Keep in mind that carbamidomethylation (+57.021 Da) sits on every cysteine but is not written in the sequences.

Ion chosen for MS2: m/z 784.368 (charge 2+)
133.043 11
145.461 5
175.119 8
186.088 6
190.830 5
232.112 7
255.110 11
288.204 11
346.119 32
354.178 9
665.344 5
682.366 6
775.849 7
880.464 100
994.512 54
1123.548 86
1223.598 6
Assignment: ANCVENPTHQEIR
Conf.: 99%
Other contenders: none close
Elemental formula: C63H102N22O23S | Protein's organism: Trichoplusia ni | Observed mass: 1566.721 Da | Order not fixed by the main ion series: A1-N2, P7-T8, H9-E11
Fragment ions: 133.043 is immonium C(cam), 175.119 is y1, 186.088 is b2, 288.204 is y2, 346.119 is b3, 665.344 is y5-NH3, 682.366 is y5, 775.849 is parent-NH3++, 880.464 is y7, 994.512 is y8, 1123.548 is y9

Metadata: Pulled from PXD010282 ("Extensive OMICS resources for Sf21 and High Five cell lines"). The study's record names Spodoptera frugiperda and Trichoplusia ni. Conditions of this sample: strain: High Five; material: cells; extract: tryptic peptides, high pH reversed-phase prefractionated; method: MaxQuant Andromeda peak list, HCD FTMS. Cleavage enzyme: trypsin. Processing: isotope clusters collapsed and converted to charge 1; other peaks left as measured.